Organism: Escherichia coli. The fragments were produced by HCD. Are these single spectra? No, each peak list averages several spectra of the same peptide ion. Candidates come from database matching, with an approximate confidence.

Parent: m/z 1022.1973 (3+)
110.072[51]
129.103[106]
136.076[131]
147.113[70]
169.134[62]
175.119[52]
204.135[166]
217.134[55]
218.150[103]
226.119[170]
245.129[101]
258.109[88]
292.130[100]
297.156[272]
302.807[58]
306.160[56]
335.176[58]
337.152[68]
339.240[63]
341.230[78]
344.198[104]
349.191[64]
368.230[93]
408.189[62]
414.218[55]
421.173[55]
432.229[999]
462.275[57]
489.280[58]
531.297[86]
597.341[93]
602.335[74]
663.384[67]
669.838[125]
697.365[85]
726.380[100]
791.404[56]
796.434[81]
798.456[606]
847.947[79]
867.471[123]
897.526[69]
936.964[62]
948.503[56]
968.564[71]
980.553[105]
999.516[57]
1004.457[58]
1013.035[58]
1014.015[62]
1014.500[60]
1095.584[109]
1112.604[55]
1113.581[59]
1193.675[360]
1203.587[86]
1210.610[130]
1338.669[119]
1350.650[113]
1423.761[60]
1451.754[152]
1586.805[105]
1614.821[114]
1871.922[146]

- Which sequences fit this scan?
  {"LARPGSDVALDDQLYQEPQAVPVAVPMGK": 0.99}

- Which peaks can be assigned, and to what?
  - 129.103: y1-H2O+
- 136.076: Imm-Y
- 147.113: y1+
- 204.135: y2+
- 226.119: internal PQ
- 258.109: internal QE
- 292.130: internal YQ
- 297.156: internal PQA
- 335.176: y3+
- 341.230: b3+
- 414.218: y4-H2O+
- 421.173: internal YQE
- 432.229: y4+
- 531.297: y5+
- 597.341: y12++
- 602.335: y6+
- 669.838: b13++
- 697.365: b7+
- 726.380: b14++
- 796.434: b8+
- 798.456: y8+
- 867.471: b9+
- 897.526: y9+
- 968.564: y10+
- 980.553: b10+
- 1095.584: b11+
- 1193.675: y12+
- 1210.610: b12+
- 1338.669: b13+
- 1423.761: a14+
- 1451.754: b14+
- 1586.805: a15+
- 1614.821: b15+
- 1871.922: b17+

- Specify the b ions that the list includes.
  b3, b7, b8, b9, b10, b11, b12, b13, b14, b15 and b17.

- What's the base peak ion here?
  The peak at m/z 432.229 is y4+: the last 4 residues (PMGK), charge 1+.

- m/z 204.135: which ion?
  mz=204.135; ion=y2+; description=the last 2 residues (GK), charge 1+